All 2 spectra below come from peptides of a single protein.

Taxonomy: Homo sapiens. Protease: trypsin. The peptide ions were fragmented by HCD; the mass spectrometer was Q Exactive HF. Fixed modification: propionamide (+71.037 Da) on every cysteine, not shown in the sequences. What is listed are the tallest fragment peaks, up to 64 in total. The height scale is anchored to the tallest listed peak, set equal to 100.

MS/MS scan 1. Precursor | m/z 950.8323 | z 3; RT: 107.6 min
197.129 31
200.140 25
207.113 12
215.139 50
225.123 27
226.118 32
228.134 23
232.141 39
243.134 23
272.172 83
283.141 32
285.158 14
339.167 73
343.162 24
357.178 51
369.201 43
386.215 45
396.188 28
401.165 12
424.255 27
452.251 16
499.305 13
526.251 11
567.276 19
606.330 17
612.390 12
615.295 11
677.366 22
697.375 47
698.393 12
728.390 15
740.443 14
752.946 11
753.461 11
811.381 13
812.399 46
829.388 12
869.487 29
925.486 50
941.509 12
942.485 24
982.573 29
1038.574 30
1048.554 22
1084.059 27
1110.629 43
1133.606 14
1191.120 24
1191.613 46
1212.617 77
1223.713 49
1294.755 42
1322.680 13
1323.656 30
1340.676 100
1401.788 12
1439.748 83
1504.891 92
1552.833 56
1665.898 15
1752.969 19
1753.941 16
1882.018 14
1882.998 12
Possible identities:
1) ELNIDVADVESLLVQCILDNTIHGR [0.99]
Fragment annotation:
* 200.140 = int. LN-CO
* 215.139 = a2
* 225.123 = b2-H2O
* 228.134 = int. LN
* 232.141 = y2
* 243.134 = b2
* 339.167 = b3-H2O
* 343.162 = int. NID
* 357.178 = b3
* 369.201 = y3
* 401.165 = int. DVAD
* 452.251 = b4-H2O
* 567.276 = b5-H2O
* 697.375 = y6
* 812.399 = y7
* 925.486 = y8
* 941.509 = y16++
* 1038.574 = y9
* 1048.554 = y18++
* 1084.059 = y19++
* 1133.606 = y20++
* 1191.120 = y21++
* 1191.613 = y21++ iso1
* 1212.617 = y10
* 1322.680 = y11-H2O
* 1323.656 = y11-NH3
* 1340.676 = y11
* 1439.748 = y12
* 1552.833 = y13
* 1665.898 = y14
* 1752.969 = y15
* 1882.018 = y16

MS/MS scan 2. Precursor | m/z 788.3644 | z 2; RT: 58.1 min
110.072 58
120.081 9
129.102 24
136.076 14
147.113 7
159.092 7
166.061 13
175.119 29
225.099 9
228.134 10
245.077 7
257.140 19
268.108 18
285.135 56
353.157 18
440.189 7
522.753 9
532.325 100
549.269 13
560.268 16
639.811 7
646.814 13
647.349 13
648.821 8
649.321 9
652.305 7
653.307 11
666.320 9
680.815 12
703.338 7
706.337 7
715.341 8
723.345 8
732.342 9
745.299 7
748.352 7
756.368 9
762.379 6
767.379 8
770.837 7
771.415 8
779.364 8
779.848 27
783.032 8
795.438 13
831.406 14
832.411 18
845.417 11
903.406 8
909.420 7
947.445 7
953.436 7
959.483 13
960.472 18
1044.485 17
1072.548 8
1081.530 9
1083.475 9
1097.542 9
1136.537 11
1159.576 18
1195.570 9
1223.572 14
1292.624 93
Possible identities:
1) TNHSNIM[Oxidation]DDPFIR [0.99]
Fragment annotation:
* 110.072 = immonium H
* 120.081 = immonium F
* 175.119 = y1
* 353.157 = b3
* 440.189 = b4
* 532.325 = y4
* 647.349 = y5
* 648.821 = y11-CH4SO++
* 649.321 = y11-CH4SO++ iso1
* 680.815 = y11++
* 756.368 = precursor-CH4SO++
* 762.379 = y6
* 779.364 = precursor-H2O++
* 779.848 = precursor-NH3++
* 845.417 = y7-CH4SO
* 909.420 = y7
* 1072.548 = y9-CH4SO
* 1136.537 = y9
* 1159.576 = y10-CH4SO
* 1223.572 = y10

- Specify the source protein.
  COP9 signalosome complex subunit 2 (COPS2, P61201).

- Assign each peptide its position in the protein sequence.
  TNHSNIMDDPFIR (332-344), ELNIDVADVESLLVQCILDNTIHGR (377-401).

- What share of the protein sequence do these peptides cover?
  Coverage: 38 of 443 residues, 9%.